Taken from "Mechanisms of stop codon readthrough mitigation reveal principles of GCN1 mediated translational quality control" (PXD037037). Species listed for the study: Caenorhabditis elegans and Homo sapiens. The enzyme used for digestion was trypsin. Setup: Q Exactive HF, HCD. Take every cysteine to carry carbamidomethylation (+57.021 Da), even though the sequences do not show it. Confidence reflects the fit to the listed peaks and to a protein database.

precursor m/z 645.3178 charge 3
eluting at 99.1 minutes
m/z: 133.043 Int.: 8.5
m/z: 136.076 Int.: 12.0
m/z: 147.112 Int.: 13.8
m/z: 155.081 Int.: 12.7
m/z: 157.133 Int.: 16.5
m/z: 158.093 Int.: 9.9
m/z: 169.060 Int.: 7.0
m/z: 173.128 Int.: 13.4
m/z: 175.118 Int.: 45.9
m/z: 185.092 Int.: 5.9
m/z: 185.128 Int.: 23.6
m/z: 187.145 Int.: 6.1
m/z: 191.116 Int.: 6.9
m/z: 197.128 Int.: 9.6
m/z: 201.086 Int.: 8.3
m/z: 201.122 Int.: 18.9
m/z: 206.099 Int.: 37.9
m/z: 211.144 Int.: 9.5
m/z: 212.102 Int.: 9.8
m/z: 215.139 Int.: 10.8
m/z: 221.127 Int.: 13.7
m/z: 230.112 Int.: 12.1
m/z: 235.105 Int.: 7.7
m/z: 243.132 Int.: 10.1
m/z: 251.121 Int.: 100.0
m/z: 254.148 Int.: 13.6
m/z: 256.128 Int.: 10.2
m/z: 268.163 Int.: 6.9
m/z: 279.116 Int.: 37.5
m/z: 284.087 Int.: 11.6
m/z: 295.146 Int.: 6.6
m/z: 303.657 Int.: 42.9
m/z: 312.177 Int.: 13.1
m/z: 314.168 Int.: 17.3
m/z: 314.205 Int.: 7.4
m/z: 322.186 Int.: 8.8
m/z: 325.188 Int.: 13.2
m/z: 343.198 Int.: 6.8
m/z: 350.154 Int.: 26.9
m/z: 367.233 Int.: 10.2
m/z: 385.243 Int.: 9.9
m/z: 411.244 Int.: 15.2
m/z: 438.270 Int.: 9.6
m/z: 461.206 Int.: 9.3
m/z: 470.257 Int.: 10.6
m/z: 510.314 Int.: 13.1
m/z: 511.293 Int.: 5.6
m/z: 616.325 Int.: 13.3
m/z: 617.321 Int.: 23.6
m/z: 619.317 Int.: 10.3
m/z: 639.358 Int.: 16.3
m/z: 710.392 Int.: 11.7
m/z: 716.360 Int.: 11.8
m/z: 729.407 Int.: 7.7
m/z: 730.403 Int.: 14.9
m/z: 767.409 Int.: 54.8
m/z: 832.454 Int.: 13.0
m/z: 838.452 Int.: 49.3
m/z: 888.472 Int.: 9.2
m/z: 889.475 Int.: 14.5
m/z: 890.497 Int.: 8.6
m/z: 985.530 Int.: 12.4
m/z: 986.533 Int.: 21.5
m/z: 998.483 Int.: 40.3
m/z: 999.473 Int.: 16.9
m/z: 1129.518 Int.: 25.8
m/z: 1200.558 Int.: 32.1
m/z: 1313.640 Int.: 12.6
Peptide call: MFAASLLAMCAGAEVVHR
Probability correct: 99%
Modified residues: only the fixed ones
Chemical formula: C83H136N24O23S3
Calculated monoisotopic mass: 1932.9372 Da
Cleavages seen: 14 of 17
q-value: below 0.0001
Protein match: Ubiquinol-cytochrome c reductase complex assembly factor 6 (UQCC6, Q69YU5)
Taxon: Homo sapiens
Observed mass: 1932.932 Da
Order taken from the database: M1-F2, A4-L6
Peak assignments: 133.043 Imm-C(cam), 157.133 internal-LA-CO, 158.093 y1-NH3, 173.128 internal-SL-CO, 175.118 y1, 185.128 internal-LA, 201.086 internal-AE, 201.122 internal-SL, 212.102 internal-AAS-H2O, 230.112 internal-AAS, 251.121 a2, 279.116 b2, 312.177 y2, 314.205 internal-SLL, 343.198 internal-AASL, 350.154 b3, 385.243 internal-ASLL, 411.244 y3, 510.314 y4, 639.358 y5, 710.392 y6, 767.409 y7, 838.452 y8, 998.483 y9, 1129.518 y10, 1200.558 y11, 1313.640 y12